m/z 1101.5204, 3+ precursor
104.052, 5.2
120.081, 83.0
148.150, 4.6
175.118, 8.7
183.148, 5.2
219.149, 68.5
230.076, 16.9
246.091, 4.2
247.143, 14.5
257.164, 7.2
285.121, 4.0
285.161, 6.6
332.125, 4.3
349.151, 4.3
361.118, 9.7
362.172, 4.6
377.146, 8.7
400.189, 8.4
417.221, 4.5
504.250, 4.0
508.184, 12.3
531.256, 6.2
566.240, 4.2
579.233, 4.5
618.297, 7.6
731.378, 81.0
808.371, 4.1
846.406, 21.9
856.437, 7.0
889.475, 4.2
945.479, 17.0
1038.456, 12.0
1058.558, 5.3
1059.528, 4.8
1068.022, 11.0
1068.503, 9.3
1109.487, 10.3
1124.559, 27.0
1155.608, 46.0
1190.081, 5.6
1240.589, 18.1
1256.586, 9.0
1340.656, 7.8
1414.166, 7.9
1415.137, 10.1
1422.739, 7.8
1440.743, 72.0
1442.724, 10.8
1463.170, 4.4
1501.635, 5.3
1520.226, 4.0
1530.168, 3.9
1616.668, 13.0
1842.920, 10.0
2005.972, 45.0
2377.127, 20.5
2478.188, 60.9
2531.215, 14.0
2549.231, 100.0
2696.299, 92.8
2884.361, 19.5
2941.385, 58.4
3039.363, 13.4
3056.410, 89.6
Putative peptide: FVDGGMFATELEYMRDPSTPLVDLNSNQR, 0.99
Modifications: none | Elemental formula: C143H220N38O48S2 | Calculated monoisotopic mass: 3301.5384 Da | Share of listed intensity explained: 84% | Bond coverage: 23 of 28 | Order not shown by the fragments: F1-V2, R15-D16, P17-T19, N27-Q28
Fragment assignments:
104.052,imm(M)
120.081,imm(F)
175.118,y1
219.149,a2
230.076,DGG internal
246.091,GGM internal
247.143,b2
361.118,DGGM internal
362.172,b3
400.189,y3-NH3
417.221,y3
504.250,y4
566.240,YMRD internal
618.297,y5
731.378,y6
846.406,y7
856.437,y15^2
945.479,y8
1058.558,y9
1068.022,y18^2
1124.559,y19^2
1155.608,y10
1414.166,y24^2
1422.739,y13-H2O
1440.743,y13
1842.920,y16
2005.972,y17
2377.127,y20
2478.188,y21
2531.215,y22-H2O
2549.231,y22
2696.299,y23
2884.361,y25
2941.385,y26
3039.363,y27-NH3
3056.410,y27

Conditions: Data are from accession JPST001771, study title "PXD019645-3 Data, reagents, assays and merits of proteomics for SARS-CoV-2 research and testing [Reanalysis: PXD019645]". Sample conditions: material: cells. Digestion enzyme: trypsin. Mass spectrometer used: Orbitrap Fusion Lumos.